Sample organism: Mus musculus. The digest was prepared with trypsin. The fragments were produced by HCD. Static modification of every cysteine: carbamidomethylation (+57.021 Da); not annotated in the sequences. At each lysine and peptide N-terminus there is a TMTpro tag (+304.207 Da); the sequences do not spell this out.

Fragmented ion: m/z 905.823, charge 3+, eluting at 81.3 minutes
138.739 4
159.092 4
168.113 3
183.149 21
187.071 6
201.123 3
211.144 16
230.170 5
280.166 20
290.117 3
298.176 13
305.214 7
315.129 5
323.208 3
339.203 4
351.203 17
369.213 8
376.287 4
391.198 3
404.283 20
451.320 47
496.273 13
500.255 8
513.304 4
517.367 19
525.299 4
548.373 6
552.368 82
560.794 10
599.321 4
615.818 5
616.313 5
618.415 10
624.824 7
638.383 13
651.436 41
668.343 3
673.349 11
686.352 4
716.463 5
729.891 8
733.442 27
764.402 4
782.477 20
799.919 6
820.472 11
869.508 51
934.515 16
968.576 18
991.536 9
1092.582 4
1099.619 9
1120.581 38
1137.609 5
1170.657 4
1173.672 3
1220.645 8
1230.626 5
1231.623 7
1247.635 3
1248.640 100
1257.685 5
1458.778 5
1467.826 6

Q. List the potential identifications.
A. VLTDSNGEQPLSAMVSMVTK (confidence 99%)

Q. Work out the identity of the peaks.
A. 183.15 is int. PL-28, 187.07 is int. GE, 201.12 is int. LS, 211.14 is int. PL, 280.17 is int. PLS-18, 290.12 is int. SAM, 298.18 is int. PLS, 305.21 is whole tag, 315.13 is int. GEQ, 339.20 is int. QPL, 369.21 is int. PLSA, 376.29 is a1, 404.28 is b1, 451.32 is y1, 500.26 is int. PLSAM, 517.37 is b2, 552.37 is y2, 599.32 is int. PLSAMV, 618.42 is b3, 651.44 is y3, 733.44 is b4, 782.48 is y4, 820.47 is b5, 869.51 is y5, 934.52 is b6, 968.58 is y6, 991.54 is b7, 1092.58 is a8, 1099.62 is y7, 1120.58 is b8, 1170.66 is y8, 1220.65 is a9, 1230.63 is b9-18, 1231.62 is b9-17, 1248.64 is b9, 1257.69 is y9, 1458.78 is b11, 1467.83 is y11

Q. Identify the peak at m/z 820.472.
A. m/z 820.472 is identified as b5, representing the first 5 residues (VLTDS), charge 1+.

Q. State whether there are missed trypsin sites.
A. The peptide contains none.

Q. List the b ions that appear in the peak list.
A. b1, b2, b3, b4, b5, b6, b7, b8, b9 and b11.